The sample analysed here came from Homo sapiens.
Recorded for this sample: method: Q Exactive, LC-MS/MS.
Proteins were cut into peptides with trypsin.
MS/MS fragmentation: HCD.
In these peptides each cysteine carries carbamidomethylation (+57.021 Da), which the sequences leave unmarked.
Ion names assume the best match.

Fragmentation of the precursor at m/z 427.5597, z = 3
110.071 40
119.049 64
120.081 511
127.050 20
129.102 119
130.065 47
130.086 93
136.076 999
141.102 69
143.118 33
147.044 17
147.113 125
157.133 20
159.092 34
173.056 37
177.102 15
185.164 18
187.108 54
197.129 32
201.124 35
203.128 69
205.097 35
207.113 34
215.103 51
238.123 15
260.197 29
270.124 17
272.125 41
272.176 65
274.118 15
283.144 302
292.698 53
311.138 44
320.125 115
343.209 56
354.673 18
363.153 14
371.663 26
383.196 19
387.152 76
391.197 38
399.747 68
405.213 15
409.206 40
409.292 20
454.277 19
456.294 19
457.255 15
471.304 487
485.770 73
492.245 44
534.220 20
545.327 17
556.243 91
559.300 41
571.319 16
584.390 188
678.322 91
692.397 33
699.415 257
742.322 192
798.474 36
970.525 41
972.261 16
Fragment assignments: 147.113: y1, 471.304: y4, 584.390: y5, 292.698: y5++, 699.415: y6, 798.474: y7, 399.747: y7++, 457.255: y8++, 970.525: y9, 485.770: y9++, 559.300: y10++, 311.138: b2, 129.102: y1-H2O, 130.086: y1-NH3, 201.124: y2-NH3, 454.277: y4-NH3, 283.144: a2, 173.056: int(GD), 177.102: int(FG-CO), 187.108: int(DV-CO), 205.097: int(FG), 215.103: int(DV), 272.125: int(GDV), 320.125: int(FGD), 387.152: int(GDVD), 120.081: imm F, 136.076: imm Y
What it could be: {"YFGDVDIPRAK": 0.99}
Modifications: none | Calculated mass: 1279.6561 Da | Protein: DEP domain-containing protein 7 (DEPDC7, Q96QD5) | Protein positions: 84-94 | Measured neutral mass: 1279.657 Da | Order not fixed by the main ion series: P8-A10